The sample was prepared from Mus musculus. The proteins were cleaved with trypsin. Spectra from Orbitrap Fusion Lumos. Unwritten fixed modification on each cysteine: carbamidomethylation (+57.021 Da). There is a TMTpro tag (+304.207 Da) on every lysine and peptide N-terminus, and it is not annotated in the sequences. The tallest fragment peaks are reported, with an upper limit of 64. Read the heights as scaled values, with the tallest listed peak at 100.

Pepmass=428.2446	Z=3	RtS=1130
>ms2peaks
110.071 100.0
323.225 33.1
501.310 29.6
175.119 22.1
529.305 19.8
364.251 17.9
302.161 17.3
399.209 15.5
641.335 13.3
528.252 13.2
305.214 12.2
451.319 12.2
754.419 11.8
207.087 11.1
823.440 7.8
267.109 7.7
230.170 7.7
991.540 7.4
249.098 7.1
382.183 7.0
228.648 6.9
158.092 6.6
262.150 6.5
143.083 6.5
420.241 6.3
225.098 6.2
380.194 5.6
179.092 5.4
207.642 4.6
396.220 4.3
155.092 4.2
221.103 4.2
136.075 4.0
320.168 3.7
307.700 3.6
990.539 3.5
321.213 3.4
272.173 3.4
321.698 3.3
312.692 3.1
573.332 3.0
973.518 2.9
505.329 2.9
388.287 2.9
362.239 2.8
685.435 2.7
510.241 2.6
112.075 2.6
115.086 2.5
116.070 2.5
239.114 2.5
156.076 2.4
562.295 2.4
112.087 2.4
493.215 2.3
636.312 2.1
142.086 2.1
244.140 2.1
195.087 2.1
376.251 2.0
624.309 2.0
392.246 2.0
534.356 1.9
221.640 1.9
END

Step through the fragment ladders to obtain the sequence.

The precursor at m/z 428.2446, charge 3+, has a neutral mass of 1281.712 Da.

y ladder (C-terminus first), start = water + proton (19.018):
y1 175.119: +156.101 = R
y2 262.150: +87.031 = S
y3 399.209: +137.059 = H
y4 528.252: +129.043 = E
y5 641.335: +113.083 = L/I
y6 754.419: +113.084 = L/I
From the end of the y ladder to the whole peptide (MH+): 528.30 = perhaps H + S, after taking off the terminal +304.21 (order unknown)

These steps get as far as <gap 528.30>LLEHSR, leaving the gaps open. Any L could be I.

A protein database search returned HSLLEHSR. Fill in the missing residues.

(tmtpro)-HS weighs 528.298, for the gap of 528.30.
The whole peptide comes to 1281.711 Da, against 1281.712 measured.

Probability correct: 0.99
What each peak is: 110.071 (immonium H), 501.310 (a2), 175.119 (y1), 529.305 (b2), 399.209 (y3), 641.335 (y5), 528.252 (y4), 305.214 (tag ion), 754.419 (y6), 207.087 (internal HS-H2O), 823.440 (y7-H2O), 267.109 (internal EH), 249.098 (internal EH-H2O), 382.183 (y3-NH3), 158.092 (y1-NH3), 262.150 (y2), 225.098 (internal HS), 380.194 (internal LEH), 321.698 (b3(2+)), 312.692 (b3-H2O(2+)), 510.241 (y4-H2O), 239.114 (internal EH-CO), 112.087 (immonium R-NH3), 244.140 (y2-H2O), 624.309 (y5-NH3), 221.640 (b1(2+))